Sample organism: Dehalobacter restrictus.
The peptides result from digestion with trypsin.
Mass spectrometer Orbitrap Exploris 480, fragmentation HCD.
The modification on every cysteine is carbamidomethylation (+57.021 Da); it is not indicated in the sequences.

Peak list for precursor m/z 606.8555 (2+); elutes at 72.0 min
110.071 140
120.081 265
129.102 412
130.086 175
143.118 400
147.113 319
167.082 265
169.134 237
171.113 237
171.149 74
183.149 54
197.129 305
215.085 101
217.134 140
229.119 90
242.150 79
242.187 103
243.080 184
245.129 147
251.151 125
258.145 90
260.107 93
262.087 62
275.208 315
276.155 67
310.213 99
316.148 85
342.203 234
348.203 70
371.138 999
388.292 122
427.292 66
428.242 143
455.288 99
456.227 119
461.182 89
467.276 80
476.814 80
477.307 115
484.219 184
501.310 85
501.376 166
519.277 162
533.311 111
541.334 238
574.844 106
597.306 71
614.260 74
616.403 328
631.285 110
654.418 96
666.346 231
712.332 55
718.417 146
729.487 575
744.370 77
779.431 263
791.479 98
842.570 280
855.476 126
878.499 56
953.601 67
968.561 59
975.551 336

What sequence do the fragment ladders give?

The uncharged mass of the precursor at m/z 606.8555 (2+) is 1211.696 Da.

y series | from C-terminus | start H2O + H+ (19.018):
y1 147.113: +128.095 = K
y2 275.208: +128.095 = K
y3 388.292: +113.084 = L/I
y4 501.376: +113.084 = L/I
y5 616.403: +115.027 = D
y6 729.487: +113.084 = L/I
y7 842.570: +113.083 = L/I
Remainder from the last y ion to MH+: 370.13 = an unread stretch

We read the b series from the N-terminus, starting from a proton (1.007):
b ion 243.080: +242.073 = an unread stretch
b ion 371.138: +128.058 = Q
b ion 484.219: +113.081 = L/I
b ion 597.306: +113.087 = L/I
b ion 712.332: +115.026 = D

Result: {242.073}QLLDLLKK, incomplete where a mass is shown. L = Leu or Ile.

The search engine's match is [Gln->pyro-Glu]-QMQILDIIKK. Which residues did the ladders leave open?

[Gln->pyro-Glu]-QM accounts for the 242.073 gap (calc. 242.073).
The peptide's calculated mass is 1211.695 Da.

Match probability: 99%
Fragment ions:
ion	m/z
y1	147.11
y2	275.21
y3	388.29
y4	501.38
y5	616.40
y6	729.49
y7	842.57
b2	243.08
b3	371.14
b4	484.22
b5	597.31
b6	712.33
y1-H2O	129.10
y1-NH3	130.09
y8-NH3	953.60
y8-H2O^2	476.81
y8-NH3^2	477.31
a2	215.09
a4	456.23
int ILD	342.20
int ILDI	455.29
Likely also present: GLAQNM[Oxidation]IVPVLFGSVEK [z=3] - b2 171.11, b3 242.15, y2 276.16, y5 519.28, b6 631.29, y6 666.35, b7 744.37, y7 779.43, y8 878.50, y9 975.55